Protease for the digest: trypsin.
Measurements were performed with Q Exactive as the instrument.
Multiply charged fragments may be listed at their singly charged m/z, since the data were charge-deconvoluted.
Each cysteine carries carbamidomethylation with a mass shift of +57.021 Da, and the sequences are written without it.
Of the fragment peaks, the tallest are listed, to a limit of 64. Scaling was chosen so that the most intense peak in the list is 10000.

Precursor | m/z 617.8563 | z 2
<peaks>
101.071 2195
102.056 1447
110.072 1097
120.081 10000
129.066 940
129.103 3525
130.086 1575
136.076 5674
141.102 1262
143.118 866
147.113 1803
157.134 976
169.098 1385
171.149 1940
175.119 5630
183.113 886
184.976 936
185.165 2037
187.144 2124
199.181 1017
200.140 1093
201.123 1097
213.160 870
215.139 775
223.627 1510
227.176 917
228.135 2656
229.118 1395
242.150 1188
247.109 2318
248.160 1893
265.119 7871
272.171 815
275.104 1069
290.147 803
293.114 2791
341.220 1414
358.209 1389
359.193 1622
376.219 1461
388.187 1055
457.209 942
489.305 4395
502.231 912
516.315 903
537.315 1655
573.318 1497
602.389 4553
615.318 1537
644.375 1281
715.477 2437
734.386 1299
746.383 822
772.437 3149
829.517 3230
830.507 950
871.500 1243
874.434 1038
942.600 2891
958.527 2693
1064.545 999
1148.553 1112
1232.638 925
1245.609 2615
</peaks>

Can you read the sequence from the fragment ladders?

For precursor m/z 617.8563 and charge 2+: neutral mass 1233.698 Da.

y series read C-terminus first; origin at water plus a proton (19.018):
y1 147.113: +128.095 = K
y2 248.160: +101.047 = T
y3 376.219: +128.059 = Q
y4 489.305: +113.086 = L/I
y5 602.389: +113.084 = L/I
y6 715.477: +113.088 = L/I
y7 829.517: +114.040 = N
y8 942.600: +113.083 = L/I
Step from the final y ion to the whole peptide (MH+): 292.11 = a gap consistent with E + Y

From these steps alone: (292.11 Da)LNLLLQTK. Mass does not tell L from I, so L stands for either.

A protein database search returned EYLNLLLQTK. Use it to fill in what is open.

292.11 Da is EY, whose residues add up to 292.106.
Whole peptide: calculated 1233.697 Da, measured 1233.698.

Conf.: firm
Peak assignments:
147.11 y1 +K
248.16 y2 +T
376.22 y3 +Q
489.31 y4 +L
602.39 y5 +L
715.48 y6 +L
829.52 y7 +N
942.60 y8 +L
293.11 b2 +EY
129.10 y1-H2O
130.09 y1-NH3
358.21 y3-H2O
359.19 y3-NH3
275.10 b2-H2O
388.19 b3-H2O
502.23 b4-H2O
615.32 b5-H2O
102.06 a1
265.12 a2
341.22 internal LNL
101.07 Imm-Q
136.08 Imm-Y